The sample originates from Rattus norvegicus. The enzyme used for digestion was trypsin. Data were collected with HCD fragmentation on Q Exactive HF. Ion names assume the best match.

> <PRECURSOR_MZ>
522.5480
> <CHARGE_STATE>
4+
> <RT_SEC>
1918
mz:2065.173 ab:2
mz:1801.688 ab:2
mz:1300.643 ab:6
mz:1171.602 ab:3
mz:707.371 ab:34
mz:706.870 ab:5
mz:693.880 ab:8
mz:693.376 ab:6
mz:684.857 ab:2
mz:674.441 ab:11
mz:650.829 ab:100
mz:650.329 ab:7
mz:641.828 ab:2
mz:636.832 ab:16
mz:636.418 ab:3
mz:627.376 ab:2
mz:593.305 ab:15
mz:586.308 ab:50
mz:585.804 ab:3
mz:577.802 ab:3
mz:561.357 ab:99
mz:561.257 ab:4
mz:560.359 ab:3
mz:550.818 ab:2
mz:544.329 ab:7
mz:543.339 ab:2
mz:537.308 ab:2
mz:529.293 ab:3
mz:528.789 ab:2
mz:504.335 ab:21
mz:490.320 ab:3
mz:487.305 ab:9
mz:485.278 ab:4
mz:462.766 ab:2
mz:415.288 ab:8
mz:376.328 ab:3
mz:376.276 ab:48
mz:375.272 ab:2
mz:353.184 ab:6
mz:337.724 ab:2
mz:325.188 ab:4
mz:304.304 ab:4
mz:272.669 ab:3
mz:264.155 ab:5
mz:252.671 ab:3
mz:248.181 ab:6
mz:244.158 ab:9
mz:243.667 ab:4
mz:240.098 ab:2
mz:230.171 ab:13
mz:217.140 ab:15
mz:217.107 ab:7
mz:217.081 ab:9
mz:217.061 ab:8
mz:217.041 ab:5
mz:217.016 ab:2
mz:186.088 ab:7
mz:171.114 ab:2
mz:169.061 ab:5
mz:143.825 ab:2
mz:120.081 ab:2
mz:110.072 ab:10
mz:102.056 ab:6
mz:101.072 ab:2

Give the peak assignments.
376.276 = y1 +K[TMT6plex], 504.335 = y2 +Q, 252.671 = y2++, 561.357 = y3 +G, 674.441 = y4 +I, 337.724 = y4++, 636.418 = b3 +[TMT6plex]-RHI, 485.278 = b6++ +FGE, 528.789 = b7++ +S, 1171.602 = b8 +D, 586.308 = b8++, 1300.643 = b9 +E, 650.829 = b9++, 707.371 = b10++ +L, 487.305 = y2-NH3, 244.158 = y2-NH3++, 544.329 = y3-NH3, 272.669 = y3-NH3++, 641.828 = b9-H2O++, 171.114 = internal IG, 186.088 = internal GQ, 217.081 = internal ES, 101.072 = immonium Q, 102.056 = immonium E, 110.072 = immonium H, 120.081 = immonium F, 230.171 = intact tag

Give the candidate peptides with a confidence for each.
[TMT6plex]-RHIFGESDELIGQK[TMT6plex]
Match probability: 99%
Close rivals: -